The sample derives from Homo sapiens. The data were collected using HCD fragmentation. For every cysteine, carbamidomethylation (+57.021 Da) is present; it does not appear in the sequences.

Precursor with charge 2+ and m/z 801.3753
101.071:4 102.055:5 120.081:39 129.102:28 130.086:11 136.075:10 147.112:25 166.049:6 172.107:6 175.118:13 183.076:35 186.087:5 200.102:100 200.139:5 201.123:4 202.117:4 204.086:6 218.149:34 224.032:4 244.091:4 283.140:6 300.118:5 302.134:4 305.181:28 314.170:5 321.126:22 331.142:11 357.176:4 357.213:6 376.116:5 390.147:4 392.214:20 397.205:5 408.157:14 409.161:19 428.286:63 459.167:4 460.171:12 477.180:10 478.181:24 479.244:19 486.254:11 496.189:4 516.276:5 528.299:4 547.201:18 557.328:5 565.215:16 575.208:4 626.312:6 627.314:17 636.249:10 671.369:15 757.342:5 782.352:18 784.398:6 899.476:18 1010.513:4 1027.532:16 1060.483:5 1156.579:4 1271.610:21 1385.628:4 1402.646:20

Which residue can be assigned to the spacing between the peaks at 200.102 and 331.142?
Here the gap is 131.040, a match for methionine (M) with its residue mass of 131.040.

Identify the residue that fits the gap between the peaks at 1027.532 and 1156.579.
The residue mass of glutamate (E) is 129.043, which matches the gap of 129.047.

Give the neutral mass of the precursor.
It comes to 1600.736 Da, via (m/z − 1.00728) × 2.

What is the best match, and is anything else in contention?
AQMDEQDLNEPLAK, 0.99

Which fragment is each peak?
101.071 immonium Q
102.055 immonium E
129.102 y1-H2O
130.086 y1-NH3
147.112 y1
172.107 a2
183.076 b2-NH3
200.102 b2
200.139 y2-H2O
201.123 y2-NH3
218.149 y2
244.091 internal QD
331.142 b3
357.176 internal QDL
376.116 internal MDE
428.286 y4
557.328 y5
575.208 b5
671.369 y6
757.342 y13-NH3 2+
899.476 y8
1010.513 y9-NH3
1027.532 y9
1156.579 y10
1271.610 y11
1385.628 y12-NH3
1402.646 y12

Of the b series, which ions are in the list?
b2, b3 and b5.

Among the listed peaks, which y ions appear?
y1, y2, y4, y5, y6, y8, y9, y10, y11 and y12.

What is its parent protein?
Sarcolemmal membrane-associated protein (SLMAP, Q14BN4), residues 465 to 478.